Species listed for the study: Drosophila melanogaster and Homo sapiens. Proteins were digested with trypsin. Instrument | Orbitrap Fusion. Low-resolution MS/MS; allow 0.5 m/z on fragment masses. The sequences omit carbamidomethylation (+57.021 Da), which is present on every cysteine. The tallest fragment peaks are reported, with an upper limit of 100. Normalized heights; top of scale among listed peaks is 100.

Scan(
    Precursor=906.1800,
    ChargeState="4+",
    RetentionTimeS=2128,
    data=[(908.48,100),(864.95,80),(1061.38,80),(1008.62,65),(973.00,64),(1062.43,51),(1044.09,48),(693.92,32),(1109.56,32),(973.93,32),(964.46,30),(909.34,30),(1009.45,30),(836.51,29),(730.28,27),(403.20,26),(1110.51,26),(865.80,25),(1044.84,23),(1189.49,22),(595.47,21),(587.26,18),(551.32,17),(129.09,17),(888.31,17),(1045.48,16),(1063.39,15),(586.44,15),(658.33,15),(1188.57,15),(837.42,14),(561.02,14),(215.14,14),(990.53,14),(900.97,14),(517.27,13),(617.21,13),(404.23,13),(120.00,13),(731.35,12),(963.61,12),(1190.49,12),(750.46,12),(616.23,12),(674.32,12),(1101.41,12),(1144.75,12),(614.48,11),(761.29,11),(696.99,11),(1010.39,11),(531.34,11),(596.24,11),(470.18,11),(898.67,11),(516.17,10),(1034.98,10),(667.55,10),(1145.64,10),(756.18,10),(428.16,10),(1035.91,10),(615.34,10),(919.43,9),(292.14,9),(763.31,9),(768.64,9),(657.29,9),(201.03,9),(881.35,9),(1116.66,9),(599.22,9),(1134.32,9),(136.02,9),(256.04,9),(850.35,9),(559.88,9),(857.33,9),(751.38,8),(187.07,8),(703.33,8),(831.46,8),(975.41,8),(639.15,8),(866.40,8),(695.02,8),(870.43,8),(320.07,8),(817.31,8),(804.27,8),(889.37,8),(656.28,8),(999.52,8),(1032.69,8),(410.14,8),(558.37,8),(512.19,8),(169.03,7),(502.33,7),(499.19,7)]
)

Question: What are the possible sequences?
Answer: VDPGTFLSASASLSAMAAESGGDFYKPNSFNVGGGGR (0.99)

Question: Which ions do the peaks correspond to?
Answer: 120.00 [imm. F] | 136.02 [imm. Y] | 403.20 [y5] | 470.18 [b5] | 502.33 [y6] | 531.34 [y11^2+] | 599.22 [b6-H2O or y7-NH3] | 616.23 [y7] | 617.21 [b6] | 730.28 [b7] | 731.35 [b7 isotope] | 750.46 [y14^2+] | 763.31 [y8] | 817.31 [b8] | 850.35 [y9] | 864.95 [y17^2+] | 888.31 [b9] | 889.37 [b9 isotope] | 908.48 [y18^2+] | 964.46 [y10] | 973.00 [y19^2+] | 975.41 [b10] | 999.52 [y20-H2O^2+] | 1008.62 [y20^2+] | 1044.09 [y21^2+] | 1061.38 [y11] | 1062.43 [y11 isotope] | 1109.56 [y22^2+] | 1188.57 [y24^2+] | 1189.49 [y12] | 1190.49 [y12 isotope]